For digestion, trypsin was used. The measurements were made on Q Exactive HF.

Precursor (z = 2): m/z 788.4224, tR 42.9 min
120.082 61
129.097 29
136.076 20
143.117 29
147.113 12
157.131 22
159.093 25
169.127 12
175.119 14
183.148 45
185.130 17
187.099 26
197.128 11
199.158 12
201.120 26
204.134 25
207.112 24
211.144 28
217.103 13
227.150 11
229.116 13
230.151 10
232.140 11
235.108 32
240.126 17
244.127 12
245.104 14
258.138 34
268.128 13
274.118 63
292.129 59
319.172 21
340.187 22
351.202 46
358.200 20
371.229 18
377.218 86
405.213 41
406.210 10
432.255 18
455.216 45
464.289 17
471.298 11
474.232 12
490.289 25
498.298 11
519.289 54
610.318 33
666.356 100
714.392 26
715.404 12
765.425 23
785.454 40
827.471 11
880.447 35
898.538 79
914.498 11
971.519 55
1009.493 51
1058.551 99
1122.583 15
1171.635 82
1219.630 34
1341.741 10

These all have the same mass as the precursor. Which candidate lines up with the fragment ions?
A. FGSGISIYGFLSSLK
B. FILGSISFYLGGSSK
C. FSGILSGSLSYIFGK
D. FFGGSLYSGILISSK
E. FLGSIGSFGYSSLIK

C

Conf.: almost certain
Peak annotations: 147.113: y1, 204.134: y2, 351.202: y3, 464.289: y4, 827.471: y7, 914.498: y8, 971.519: y9, 1058.551: y10, 1171.635: y11, 1341.741: y13, 235.108: b2, 292.129: b3, 405.213: b4, 610.318: y5-NH3, 274.118: b3-H2O, 207.112: a2, 377.218: a4, 371.229: internal SGIL, 120.082: imm(F), 136.076: imm(Y)